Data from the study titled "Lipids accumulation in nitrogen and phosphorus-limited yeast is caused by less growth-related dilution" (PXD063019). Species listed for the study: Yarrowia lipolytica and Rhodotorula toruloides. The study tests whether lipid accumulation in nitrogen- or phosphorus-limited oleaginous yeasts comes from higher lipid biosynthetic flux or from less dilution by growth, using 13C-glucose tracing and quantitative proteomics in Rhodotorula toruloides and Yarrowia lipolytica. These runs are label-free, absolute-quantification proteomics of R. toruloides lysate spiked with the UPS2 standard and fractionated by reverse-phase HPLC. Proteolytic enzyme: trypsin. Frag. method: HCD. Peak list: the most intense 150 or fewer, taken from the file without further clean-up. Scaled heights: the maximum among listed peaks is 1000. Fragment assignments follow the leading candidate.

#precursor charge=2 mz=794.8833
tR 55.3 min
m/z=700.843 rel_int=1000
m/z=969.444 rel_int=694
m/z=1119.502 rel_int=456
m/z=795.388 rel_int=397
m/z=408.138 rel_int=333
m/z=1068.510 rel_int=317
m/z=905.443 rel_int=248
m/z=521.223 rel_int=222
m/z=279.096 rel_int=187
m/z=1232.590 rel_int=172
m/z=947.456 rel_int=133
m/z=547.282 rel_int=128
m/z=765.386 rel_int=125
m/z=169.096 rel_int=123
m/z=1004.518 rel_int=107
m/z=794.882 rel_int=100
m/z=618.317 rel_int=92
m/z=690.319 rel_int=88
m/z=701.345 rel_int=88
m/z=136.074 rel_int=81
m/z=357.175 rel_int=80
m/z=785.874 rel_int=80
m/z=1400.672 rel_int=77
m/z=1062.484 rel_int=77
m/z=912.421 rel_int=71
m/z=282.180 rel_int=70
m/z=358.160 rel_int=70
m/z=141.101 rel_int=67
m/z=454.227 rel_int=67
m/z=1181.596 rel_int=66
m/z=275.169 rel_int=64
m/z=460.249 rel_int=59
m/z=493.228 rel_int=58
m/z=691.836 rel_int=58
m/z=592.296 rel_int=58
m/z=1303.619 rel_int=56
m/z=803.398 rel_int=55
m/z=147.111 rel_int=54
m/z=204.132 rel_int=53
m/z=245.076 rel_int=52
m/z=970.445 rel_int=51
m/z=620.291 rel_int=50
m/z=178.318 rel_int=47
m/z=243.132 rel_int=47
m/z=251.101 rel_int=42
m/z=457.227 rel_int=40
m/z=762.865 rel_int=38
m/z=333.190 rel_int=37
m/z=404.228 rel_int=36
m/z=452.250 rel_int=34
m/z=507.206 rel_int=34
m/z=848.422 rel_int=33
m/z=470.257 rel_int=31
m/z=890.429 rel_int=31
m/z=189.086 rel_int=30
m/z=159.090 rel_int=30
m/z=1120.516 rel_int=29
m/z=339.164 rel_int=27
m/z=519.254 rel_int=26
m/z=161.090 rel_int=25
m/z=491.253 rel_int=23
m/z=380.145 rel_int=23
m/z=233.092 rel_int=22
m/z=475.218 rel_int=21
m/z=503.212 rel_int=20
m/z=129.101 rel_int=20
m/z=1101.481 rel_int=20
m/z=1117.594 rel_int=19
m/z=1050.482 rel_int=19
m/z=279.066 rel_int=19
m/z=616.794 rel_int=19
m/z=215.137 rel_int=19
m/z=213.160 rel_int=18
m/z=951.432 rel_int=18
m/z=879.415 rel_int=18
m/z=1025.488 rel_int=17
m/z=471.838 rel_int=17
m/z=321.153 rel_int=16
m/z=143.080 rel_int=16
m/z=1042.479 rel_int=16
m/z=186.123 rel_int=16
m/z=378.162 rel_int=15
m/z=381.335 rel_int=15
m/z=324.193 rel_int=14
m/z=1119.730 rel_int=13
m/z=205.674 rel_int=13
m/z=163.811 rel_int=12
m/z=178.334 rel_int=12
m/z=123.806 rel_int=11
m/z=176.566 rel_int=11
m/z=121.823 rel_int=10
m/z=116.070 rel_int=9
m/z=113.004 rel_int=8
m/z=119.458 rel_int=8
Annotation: 700.843 y14++, 1119.502 y11+, 1232.590 y12+, 947.456 y9+, 794.882 precursor++, 690.319 y6+, 701.345 y14++ iso1, 357.175 b4+, 785.874 precursor-H2O++, 1400.672 y14+, 1062.484 y10+, 282.180 internal PAL, 454.227 internal PALGN[Deamidated], 691.836 y14-H2O++, 1303.619 y13+, 803.398 y7+, 147.111 y1+, 333.190 y2+, 404.228 y3+, 452.250 b5-H2O+, 470.257 b5+, 890.429 y8+, 189.086 b2+, 159.090 immonium W, 339.164 b4-H2O+, 519.254 y4+, 161.090 a2+, 129.101 y1-H2O+, 1101.481 y11-H2O+, 616.794 y12++
Candidates, best first:
  STPALGN[Deamidated]GSLGNDAWK, probability 99%
Modifications: deamidation on N7; Precursor mass error: -0.5 ppm; Matched intensity: 40%; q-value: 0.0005; Stretches of unproven order: S1-T2, G11-N12